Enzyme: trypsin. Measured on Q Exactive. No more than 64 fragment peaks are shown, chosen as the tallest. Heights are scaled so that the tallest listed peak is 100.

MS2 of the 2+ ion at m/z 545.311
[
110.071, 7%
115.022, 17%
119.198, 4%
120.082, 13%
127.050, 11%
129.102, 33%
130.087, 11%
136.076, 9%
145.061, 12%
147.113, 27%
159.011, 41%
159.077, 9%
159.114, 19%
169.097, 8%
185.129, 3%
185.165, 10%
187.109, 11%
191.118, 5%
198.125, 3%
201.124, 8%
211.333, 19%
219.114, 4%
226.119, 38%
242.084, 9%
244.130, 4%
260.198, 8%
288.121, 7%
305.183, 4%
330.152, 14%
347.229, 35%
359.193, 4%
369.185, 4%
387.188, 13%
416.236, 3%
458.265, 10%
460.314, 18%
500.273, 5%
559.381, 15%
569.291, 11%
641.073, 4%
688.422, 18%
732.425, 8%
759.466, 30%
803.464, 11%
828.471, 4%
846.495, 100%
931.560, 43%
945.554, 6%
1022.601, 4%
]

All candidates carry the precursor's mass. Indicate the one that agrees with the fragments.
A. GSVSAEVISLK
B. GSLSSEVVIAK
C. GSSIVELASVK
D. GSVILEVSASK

A: GSVSAEVISLK.

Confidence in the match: 0.99
Fragment matches:
b2-H2O 127.05
y1-H2O 129.10
y1-NH3 130.09
b2 145.06
y1 147.11
int. SA 159.08
int. SV-CO 159.11
int. SV-H2O 169.10
int. SV 187.11
int. IS 201.12
b3-H2O 226.12
b3 244.13
y2 260.20
int. SAE 288.12
y3 347.23
int. VSAE 387.19
y4 460.31
y5 559.38
y6 688.42
y7 759.47
y8 846.50
y9 945.55